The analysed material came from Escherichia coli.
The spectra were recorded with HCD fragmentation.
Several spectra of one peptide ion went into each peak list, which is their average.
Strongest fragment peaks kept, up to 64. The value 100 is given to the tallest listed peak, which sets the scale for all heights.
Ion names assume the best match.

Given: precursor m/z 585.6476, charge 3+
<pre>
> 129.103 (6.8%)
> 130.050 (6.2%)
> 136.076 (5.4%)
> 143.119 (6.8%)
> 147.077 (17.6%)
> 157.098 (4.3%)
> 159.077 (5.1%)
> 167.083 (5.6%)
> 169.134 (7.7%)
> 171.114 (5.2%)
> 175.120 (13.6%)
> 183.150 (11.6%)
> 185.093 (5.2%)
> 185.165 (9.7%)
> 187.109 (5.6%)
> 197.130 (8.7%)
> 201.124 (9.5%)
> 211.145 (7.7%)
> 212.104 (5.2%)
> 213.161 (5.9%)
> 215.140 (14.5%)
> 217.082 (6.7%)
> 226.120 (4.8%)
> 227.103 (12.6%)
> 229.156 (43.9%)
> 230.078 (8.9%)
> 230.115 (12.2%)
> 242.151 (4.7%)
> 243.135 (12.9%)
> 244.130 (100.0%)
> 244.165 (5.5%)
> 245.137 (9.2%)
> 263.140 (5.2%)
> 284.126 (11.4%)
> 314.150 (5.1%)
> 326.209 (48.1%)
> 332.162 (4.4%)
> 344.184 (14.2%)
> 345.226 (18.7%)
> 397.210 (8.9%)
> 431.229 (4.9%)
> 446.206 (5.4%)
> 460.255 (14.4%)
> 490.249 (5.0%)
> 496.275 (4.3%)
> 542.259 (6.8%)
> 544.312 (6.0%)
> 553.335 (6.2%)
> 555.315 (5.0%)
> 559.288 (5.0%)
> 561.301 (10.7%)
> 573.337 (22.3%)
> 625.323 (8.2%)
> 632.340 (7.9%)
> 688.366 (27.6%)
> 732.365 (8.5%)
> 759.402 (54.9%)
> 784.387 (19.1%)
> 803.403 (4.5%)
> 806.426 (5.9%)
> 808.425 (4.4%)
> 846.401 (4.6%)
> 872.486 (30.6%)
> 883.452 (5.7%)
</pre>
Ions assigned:
- y1 +R, 175.120
- y3 +AV, 345.226
- y4 +D, 460.255
- y5 +L, 573.337
- y6 +D, 688.366
- y7 +A, 759.402
- y8 +I, 872.486
- b2 +IE, 243.135
- b5 +AQL, 555.315
- b7 +ND, 784.387
- b8 +V, 883.452
- a2, 215.140
Best candidate: IEAQLNDVIADLDAVR - low, 45% or IEAQLNN[+0.9840]VIADLDAVR - very low, 20% or IEAQLN[+0.9840]NVIADLDAVR - very low, 15% or IEAQ[+0.9840]LNNVIADLDAVR - very low, 10%